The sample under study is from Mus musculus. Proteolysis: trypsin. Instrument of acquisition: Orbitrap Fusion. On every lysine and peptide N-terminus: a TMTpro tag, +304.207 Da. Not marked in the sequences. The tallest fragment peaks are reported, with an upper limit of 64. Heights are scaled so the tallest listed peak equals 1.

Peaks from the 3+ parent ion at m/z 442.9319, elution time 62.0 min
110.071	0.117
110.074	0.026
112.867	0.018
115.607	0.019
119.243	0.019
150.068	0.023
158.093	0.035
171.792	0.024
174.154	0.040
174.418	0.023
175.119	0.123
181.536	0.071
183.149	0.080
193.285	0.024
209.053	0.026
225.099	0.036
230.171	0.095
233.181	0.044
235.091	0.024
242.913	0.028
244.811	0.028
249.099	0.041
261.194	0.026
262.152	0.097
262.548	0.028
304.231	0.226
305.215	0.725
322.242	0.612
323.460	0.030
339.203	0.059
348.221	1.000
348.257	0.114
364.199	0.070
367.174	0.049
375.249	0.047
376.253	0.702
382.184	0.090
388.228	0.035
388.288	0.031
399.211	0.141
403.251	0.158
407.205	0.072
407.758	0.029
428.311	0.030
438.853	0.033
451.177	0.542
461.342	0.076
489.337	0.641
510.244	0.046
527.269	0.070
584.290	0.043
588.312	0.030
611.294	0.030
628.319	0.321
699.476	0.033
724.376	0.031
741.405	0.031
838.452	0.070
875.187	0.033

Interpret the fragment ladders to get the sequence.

Since the precursor at m/z 442.9319 has charge 3+, its neutral mass is 1325.774 Da.

Reading from the C-terminal end, the y series starts at water plus a proton (19.018):
y1 175.119: +156.101 = R
y2 262.152: +87.033 = S
y3 399.211: +137.059 = H
y4 527.269: +128.058 = Q
y5 628.319: +101.050 = T
y6 741.405: +113.086 = L/I
y7 838.452: +97.047 = P
Subtract the last y ion from the whole peptide (MH+): 488.33 = perhaps A + L/I, after taking off the terminal +304.21 (order unknown)

b ions read from the N-terminal end; the starting point is a proton (1.007):
b1 376.253: +375.246 = A with the terminal +304.21
b2 489.337: +113.084 = L/I
b4 699.476: +210.139 = perhaps L/I + P (order unknown)

The matching sequence is ALPITQHSR, which has a calculated mass of 1325.774 Da. The masses do not tell L from I, so that choice is not read from the ladders.

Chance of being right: 99%
Matched peaks:
110.071,imm H
158.093,y1-NH3
175.119,y1
262.152,y2
305.215,whole tag
348.257,a1
367.174,int. TQH
376.253,b1
382.184,y3-NH3
399.211,y3
461.342,a2
489.337,b2
510.244,y4-NH3
527.269,y4
611.294,y5-NH3
628.319,y5
699.476,b4
724.376,y6-NH3
741.405,y6
838.452,y7